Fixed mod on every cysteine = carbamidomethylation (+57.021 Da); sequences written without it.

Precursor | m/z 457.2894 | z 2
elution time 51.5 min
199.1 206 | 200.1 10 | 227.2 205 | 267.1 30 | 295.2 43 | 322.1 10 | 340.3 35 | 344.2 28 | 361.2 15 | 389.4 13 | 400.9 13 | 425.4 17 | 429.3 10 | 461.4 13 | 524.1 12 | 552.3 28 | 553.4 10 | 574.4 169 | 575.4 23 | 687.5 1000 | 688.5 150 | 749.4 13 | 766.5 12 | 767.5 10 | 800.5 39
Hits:
#1 IIIINAEK - 99%
Modified residues: none
Precursor error: -0.2 ppm
Explained intensity: 88%
Cleavages seen: 3 of 7
Protein's organism: Mesomycoplasma hyopneumoniae
Precursor neutral mass: 912.564 Da
Identified fragments:
| m/z | ion |
|---|---|
| 199.1 | a2 |
| 227.2 | b2 |
| 340.3 | b3 |
| 344.2 | y6^2+ |
| 574.4 | y5 |
| 575.4 | y5 isotope |
| 687.5 | y6 |
| 688.5 | y6 isotope |
| 800.5 | y7 |

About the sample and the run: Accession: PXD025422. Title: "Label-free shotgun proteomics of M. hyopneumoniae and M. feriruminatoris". Species in the dataset: Mesomycoplasma hyopneumoniae 232 and Mycoplasma feriruminatoris. Experimental condition: strain: 232; material: cells; medium: Hayflick medium without glucose with 0.5% sodium pyruvate; time: 48 h growth. Digestion: trypsin. Spectra from LTQ Orbitrap Velos, fragmentation method CID. Fragment masses are of low resolution, good to about 0.5 m/z.